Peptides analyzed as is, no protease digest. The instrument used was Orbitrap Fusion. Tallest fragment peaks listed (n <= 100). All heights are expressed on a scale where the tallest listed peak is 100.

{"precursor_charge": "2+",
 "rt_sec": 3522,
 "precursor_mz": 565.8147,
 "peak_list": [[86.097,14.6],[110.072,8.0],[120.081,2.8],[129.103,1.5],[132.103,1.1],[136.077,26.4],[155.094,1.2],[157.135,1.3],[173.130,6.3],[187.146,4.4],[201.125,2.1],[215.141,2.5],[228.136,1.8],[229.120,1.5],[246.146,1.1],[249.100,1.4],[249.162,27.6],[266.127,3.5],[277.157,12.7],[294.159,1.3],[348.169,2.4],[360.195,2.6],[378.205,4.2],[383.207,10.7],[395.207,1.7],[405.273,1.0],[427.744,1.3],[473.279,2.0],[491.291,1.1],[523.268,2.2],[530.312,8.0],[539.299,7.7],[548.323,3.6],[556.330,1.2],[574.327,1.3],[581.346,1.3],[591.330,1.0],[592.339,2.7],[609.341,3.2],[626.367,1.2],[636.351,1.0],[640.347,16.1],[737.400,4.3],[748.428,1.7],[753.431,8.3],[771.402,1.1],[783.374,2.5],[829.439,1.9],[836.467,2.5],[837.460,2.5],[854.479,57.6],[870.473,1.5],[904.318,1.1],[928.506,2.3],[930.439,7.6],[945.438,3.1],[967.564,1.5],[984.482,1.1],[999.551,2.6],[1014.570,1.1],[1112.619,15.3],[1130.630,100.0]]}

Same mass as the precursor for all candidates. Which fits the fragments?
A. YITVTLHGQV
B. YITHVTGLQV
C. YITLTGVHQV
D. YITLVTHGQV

The answer is C, YITLTGVHQV.

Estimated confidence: 99%
Matched peaks:
86.10 → immonium L/I
110.07 → immonium H
136.08 → immonium Y
187.15 → internal-IT-CO
215.14 → internal-IT
228.14 → y(2)-H2O
229.12 → y(2)-NH3
246.15 → y(2)
249.16 → a(2)
266.13 → internal-HQ
277.16 → b(2)
294.16 → internal-GVH
360.20 → b(3)-H2O
378.21 → b(3)
383.21 → y(3)
395.21 → internal-TGVH
427.74 → y(8)^2
473.28 → b(4)-H2O
491.29 → b(4)
539.30 → y(5)
574.33 → b(5)-H2O
592.34 → b(5)
640.35 → y(6)
748.43 → b(7)
753.43 → y(7)
836.47 → y(8)-H2O
837.46 → y(8)-NH3
854.48 → y(8)
967.56 → y(9)
1130.63 → precursor